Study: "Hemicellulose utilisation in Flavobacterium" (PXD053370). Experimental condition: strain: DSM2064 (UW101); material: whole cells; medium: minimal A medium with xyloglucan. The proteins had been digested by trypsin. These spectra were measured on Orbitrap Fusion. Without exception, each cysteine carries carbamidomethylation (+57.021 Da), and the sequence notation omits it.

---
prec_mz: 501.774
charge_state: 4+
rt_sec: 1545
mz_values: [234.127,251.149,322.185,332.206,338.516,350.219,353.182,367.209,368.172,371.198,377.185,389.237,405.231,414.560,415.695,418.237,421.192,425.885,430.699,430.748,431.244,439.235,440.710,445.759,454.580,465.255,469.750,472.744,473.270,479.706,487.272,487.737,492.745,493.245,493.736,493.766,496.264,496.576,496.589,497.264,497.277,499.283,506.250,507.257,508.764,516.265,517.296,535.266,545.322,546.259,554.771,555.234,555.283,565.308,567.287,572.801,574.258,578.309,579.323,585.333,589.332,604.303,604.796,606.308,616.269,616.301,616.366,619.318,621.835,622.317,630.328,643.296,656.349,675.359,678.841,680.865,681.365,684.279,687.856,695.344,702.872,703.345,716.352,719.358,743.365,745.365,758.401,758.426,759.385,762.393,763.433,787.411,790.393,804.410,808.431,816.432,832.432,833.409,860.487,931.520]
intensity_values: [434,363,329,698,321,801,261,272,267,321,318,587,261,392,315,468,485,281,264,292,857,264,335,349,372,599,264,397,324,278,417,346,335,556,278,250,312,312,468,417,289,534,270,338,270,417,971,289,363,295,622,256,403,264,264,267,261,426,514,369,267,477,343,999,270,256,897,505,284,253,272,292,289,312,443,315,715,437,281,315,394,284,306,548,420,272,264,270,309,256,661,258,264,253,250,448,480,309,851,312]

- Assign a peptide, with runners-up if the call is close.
  LHVLHTDEKAPFVQIEK (near certain)

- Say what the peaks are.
  517.296: y4; 616.366: y5; 860.487: y7; 350.219: b3; 332.206: b3-H2O; 763.433: y6; 389.237: y3; 499.283: y4-H2O; 816.432: b7; 702.872: y12^2; 414.560: b11^3; 251.149: b2; 931.520: y8; 430.748: y7^2; 497.277: precursor-H2O^4; 572.801: b10^2; 762.393: y13-H2O^2; 808.431: b14^2

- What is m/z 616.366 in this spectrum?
  m/z 616.366, ion y5, the last 5 residues (VQIEK), charge 1+.

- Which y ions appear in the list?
  y3, y4, y5, y6, y7, y8 and y12.

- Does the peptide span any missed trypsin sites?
  Yes, 1: after K9.